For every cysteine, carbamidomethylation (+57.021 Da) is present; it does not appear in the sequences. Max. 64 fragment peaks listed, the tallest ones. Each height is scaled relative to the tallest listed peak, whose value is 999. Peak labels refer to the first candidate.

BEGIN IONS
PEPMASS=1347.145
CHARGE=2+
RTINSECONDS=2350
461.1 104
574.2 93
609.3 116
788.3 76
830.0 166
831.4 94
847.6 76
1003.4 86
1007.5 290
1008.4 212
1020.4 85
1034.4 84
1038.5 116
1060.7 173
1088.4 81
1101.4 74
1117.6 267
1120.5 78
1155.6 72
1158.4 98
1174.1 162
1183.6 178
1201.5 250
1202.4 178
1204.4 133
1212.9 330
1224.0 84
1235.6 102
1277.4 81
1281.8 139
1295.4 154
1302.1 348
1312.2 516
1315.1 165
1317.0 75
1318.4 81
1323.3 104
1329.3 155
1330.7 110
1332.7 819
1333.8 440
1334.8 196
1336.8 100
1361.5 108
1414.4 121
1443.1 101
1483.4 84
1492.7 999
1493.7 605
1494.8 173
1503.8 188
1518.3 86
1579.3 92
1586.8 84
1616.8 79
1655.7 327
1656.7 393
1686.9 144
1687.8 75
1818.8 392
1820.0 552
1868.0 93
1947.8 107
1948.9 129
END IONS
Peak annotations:
| m/z | ion |
|---|---|
| 609.3 | y5 |
| 1007.5 | y9 |
| 1235.6 | y11 +EV |
| 1332.7 | y12 +P |
| 1492.7 | y13 +C |
| 1655.7 | y14 +Y |
| 1818.8 | y15 +Y |
| 1947.8 | y16 +E |
| 1003.4 | y17^2 +G |
| 1060.7 | y18^2 +N[Deamidated] |
| 1281.8 | y22^2 |
| 461.1 | b4 |
| 574.2 | b5 +I |
| 1038.5 | b9 |
| 1201.5 | b10 +Y |
| 1361.5 | b11 +C |
| 1020.4 | b9-H2O |
| 1008.4 | y9 isotope |
| 1202.4 | b10 isotope |
| 1333.8 | y12 isotope |
| 1493.7 | y13 isotope |
| 1656.7 | y14 isotope |
| 1948.9 | y16 isotope |
Matches:
  MSELIN[Deamidated]GEYYCPEVGELVLYSVK	favoured, 75%
Measured neutral mass: 2692.275 Da

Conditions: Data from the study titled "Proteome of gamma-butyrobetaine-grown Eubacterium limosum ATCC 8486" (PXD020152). The sample was sourced from Eubacterium limosum. Cells lysed (RIPA, urea/thiourea), TCA precipitated, reduced, alkylated, trypsin digested; online 2D LC (high-pH C18 in 8 fractions, then low-pH C18) on Orbitrap Fusion, data-dependent MS/MS. Experimental condition: strain: ATCC 8486; genome: CP019962.1; material: cells; treatment: gamma-butyrobetaine as growth substrate; dose: 50 mM; medium: defined anaerobic low salt medium. The proteins had been digested by trypsin. Instrument for these spectra: Orbitrap Fusion. MS2 resolution: low (0.5 m/z tolerance).